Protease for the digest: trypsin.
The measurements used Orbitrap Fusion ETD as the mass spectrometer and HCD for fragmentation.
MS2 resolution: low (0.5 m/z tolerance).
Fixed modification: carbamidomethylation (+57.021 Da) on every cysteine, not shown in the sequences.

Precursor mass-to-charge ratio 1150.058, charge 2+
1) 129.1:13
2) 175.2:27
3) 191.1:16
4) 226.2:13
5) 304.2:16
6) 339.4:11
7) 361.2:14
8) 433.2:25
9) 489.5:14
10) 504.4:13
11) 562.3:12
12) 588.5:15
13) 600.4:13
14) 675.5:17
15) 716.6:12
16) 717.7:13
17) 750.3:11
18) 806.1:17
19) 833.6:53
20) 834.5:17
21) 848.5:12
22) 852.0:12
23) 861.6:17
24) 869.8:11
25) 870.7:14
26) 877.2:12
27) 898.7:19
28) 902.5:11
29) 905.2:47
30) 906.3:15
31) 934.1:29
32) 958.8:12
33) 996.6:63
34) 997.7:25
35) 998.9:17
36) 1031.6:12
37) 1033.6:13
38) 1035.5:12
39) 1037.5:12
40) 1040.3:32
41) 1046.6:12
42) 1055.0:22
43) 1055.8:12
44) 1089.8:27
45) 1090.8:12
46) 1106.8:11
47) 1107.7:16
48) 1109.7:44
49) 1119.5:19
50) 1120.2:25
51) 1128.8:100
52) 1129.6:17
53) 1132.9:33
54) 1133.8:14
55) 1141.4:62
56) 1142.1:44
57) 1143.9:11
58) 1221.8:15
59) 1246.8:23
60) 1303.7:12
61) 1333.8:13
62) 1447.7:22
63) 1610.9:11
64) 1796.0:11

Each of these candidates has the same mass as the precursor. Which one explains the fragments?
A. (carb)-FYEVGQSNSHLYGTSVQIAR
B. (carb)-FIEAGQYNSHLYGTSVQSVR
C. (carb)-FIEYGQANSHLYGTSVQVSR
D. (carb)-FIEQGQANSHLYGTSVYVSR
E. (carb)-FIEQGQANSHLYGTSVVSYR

Selected: B, (carb)-FIEAGQYNSHLYGTSVQSVR. Matched b and y ions by option: 5 for A, 26 for B, 20 for C, 11 for D and 10 for E.

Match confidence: 85%
Fragment matches:
  175.2 y1
  191.1 b1
  304.2 b2
  361.2 y3
  433.2 b3
  489.5 y4
  504.4 b4
  588.5 y5
  675.5 y6
  806.1 y14++
  833.6 y8
  898.7 y16++
  934.1 y17++
  996.6 y9
  997.7 y9 iso1
  1035.5 b9-H2O
  1109.7 y10
  1141.4 prec-H2O++
  1246.8 y11
  1303.7 b11
  1333.8 y12
  1447.7 y13
  1610.9 y14
  1796.0 y16